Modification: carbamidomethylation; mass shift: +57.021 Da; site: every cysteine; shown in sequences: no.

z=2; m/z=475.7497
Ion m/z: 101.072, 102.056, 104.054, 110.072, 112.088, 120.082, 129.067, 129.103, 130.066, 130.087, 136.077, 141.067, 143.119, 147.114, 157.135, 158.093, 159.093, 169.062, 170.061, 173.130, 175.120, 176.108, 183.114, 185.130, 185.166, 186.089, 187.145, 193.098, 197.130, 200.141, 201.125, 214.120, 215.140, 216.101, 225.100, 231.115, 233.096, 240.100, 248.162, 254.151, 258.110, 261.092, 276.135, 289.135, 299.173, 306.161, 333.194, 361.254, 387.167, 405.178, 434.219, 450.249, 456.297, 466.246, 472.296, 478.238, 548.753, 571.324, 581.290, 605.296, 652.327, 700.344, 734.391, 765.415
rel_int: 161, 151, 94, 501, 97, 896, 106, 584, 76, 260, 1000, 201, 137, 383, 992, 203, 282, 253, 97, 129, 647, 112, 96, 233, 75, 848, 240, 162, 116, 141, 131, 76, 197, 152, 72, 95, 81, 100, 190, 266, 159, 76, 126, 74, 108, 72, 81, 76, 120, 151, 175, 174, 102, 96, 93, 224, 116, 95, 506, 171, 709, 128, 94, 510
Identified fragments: [(175.120, "y1"), (306.161, "y2"), (434.219, "y3"), (581.290, "y4"), (652.327, "y5"), (765.415, "y6"), (186.089, "b2"), (299.173, "b3"), (289.135, "y2-17"), (169.062, "b2-17"), (158.093, "a2"), (101.072, "imm. Q"), (104.054, "imm. M"), (112.088, "imm. R-17"), (120.082, "imm. F")]
Putative peptide: ANIAFQMR - very high
Species: Candida albicans
Observed mass: 949.485 Da
Order taken from the database: A1-N2

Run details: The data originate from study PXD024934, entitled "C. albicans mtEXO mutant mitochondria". Species of origin: Candida albicans. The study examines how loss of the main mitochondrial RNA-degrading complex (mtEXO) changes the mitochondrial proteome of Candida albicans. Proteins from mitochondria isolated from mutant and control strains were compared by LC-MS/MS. Conditions of this sample: material: isolated mitochondria; extract: FASP trypsin digest. Proteolytic enzyme: trypsin. Acquisition: HCD on LTQ Orbitrap Elite.